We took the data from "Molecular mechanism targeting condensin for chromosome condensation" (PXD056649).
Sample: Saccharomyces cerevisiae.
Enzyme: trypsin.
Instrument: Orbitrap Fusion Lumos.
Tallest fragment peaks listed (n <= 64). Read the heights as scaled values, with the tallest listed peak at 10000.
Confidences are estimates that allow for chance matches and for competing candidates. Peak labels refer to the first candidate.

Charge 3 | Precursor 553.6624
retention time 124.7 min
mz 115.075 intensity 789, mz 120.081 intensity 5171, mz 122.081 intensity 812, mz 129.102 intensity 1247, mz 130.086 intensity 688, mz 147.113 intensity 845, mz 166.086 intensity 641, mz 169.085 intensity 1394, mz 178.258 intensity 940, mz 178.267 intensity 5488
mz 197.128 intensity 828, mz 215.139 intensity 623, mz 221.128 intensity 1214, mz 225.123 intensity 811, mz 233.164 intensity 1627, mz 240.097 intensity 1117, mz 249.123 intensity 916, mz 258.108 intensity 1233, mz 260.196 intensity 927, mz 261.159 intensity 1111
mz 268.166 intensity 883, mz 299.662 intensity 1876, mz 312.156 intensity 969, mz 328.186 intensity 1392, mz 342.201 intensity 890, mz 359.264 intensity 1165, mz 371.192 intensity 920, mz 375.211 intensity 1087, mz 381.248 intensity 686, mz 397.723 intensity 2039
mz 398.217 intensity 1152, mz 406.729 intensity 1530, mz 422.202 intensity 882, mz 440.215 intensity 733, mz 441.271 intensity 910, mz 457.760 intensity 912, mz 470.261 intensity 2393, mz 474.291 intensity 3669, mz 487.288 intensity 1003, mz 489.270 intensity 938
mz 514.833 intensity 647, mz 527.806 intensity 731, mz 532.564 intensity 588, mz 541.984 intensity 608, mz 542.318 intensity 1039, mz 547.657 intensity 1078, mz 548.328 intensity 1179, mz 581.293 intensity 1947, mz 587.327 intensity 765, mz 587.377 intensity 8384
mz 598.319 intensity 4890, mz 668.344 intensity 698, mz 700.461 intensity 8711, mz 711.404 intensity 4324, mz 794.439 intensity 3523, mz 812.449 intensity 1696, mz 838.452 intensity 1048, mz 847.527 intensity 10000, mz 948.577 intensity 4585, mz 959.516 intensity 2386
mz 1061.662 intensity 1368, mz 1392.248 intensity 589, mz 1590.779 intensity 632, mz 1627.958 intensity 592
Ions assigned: 847.527 (y7+) | 700.461 (y6+) | 587.377 (y5+) | 120.081 (immonium F) | 598.319 (b5+) | 948.577 (y8+) | 711.404 (b6+) | 474.291 (y4+) | 794.439 (b7-H2O+) | 470.261 (b4+) | 959.516 (b8+) | 397.723 (b7-H2O++) | 581.293 (b5-NH3+) | 299.662 (b5++) | 812.449 (b7+) | 233.164 (int FL-CO) | 406.729 (b7++) | 328.186 (int IDV) | 1061.662 (y9+) | 129.102 (y1-H2O+) | 221.128 (int TF-CO) | 359.264 (y3+) | 398.217 (b7-NH3++) | 261.159 (int FL) | 547.657 (parent-H2O+++) | 489.270 (int FLID) | 260.196 (y2+) | 371.192 (b3+) | 249.123 (int TF) | 441.271 (int LIDV) | 342.201 (int LID) | 147.113 (y1+) | 197.128 (int LT-H2O) | 130.086 (y1-NH3+) | 215.139 (int LT)
Possible peptides:
1. (+26.02)-KDTVQLTFLIDVLK	medium
Observed mass: 1657.965 Da